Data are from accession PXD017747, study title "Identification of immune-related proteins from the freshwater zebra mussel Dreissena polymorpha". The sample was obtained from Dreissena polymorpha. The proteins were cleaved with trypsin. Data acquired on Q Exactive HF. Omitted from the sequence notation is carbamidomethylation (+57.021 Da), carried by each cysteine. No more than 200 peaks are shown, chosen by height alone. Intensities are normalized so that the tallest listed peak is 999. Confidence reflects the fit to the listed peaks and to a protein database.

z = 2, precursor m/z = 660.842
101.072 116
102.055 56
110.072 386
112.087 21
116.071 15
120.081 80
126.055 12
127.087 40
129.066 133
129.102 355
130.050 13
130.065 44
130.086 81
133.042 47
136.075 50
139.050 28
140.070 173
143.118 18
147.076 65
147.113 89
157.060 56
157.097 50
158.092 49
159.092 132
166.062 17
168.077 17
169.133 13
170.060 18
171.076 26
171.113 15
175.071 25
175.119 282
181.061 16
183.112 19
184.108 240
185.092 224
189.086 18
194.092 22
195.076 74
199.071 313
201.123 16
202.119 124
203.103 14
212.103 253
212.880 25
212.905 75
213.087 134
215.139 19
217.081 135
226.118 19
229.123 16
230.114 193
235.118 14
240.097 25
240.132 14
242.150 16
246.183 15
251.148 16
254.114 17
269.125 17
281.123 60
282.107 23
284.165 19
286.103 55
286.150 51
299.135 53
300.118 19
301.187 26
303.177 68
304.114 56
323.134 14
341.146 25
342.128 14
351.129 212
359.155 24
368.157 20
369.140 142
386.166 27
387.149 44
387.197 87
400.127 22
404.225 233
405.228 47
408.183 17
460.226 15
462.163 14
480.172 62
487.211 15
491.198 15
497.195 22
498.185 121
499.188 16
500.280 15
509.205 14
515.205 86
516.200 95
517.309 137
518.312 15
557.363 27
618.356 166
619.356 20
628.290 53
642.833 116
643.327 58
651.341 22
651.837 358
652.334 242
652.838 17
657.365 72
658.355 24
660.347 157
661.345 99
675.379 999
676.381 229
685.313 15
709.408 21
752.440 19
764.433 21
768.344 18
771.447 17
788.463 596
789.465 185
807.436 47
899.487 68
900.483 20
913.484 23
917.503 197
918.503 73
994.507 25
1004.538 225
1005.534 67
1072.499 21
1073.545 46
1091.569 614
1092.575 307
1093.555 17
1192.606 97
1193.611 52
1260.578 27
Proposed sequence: QTSSELGTITQR
Match probability: 99%
Competing matches: none
Calculated monoisotopic mass: 1319.6681 Da
Intensity explained: 62%
Bond coverage: 10 of 11
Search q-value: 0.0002
Species: Dreissena polymorpha
Precursor neutral mass: 1319.669 Da
Peaks accounted for:
| m/z | ion |
|---|---|
| 101.072 | a1+ |
| 102.055 | immonium E |
| 112.087 | immonium R-NH3 |
| 143.118 | int LG-CO |
| 147.076 | int SS-CO |
| 157.060 | int SS-H2O |
| 158.092 | y1-NH3+ |
| 171.076 | int TS-H2O |
| 171.113 | int LG |
| 175.071 | int SS |
| 175.119 | y1+ |
| 189.086 | int TS |
| 199.071 | int SE-H2O |
| 202.119 | a2+ |
| 212.103 | b2-H2O+ |
| 213.087 | b2-NH3+ |
| 215.139 | int TI |
| 217.081 | int SE |
| 230.114 | b2+ |
| 286.103 | int SSE-H2O |
| 286.150 | y2-NH3+ |
| 299.135 | b3-H2O+ |
| 300.118 | b3-NH3+ |
| 303.177 | y2+ |
| 304.114 | int SSE |
| 386.166 | b4-H2O+ |
| 387.149 | b4-NH3+ |
| 387.197 | y3-NH3+ |
| 404.225 | y3+ |
| 405.228 | y3+ M+1 |
| 500.280 | y4-NH3+ |
| 515.205 | b5-H2O+ |
| 517.309 | y4+ |
| 518.312 | y4+ M+1 |
| 618.356 | y5+ |
| 619.356 | y5+ M+1 |
| 628.290 | b6-H2O+ |
| 651.837 | precursor-H2O++ |
| 652.334 | precursor-H2O++ M+1 |
| 652.838 | precursor-H2O++ M+2 |
| 657.365 | y6-H2O+ |
| 658.355 | y6-NH3+ |
| 675.379 | y6+ |
| 676.381 | y6+ M+1 |
| 685.313 | b7-H2O+ |
| 788.463 | y7+ |
| 789.465 | y7+ M+1 |
| 899.487 | y8-H2O+ |
| 900.483 | y8-H2O+ M+1 |
| 917.503 | y8+ |
| 918.503 | y8+ M+1 |
| 1004.538 | y9+ |
| 1005.534 | y9+ M+1 |
| 1091.569 | y10+ |
| 1092.575 | y10+ M+1 |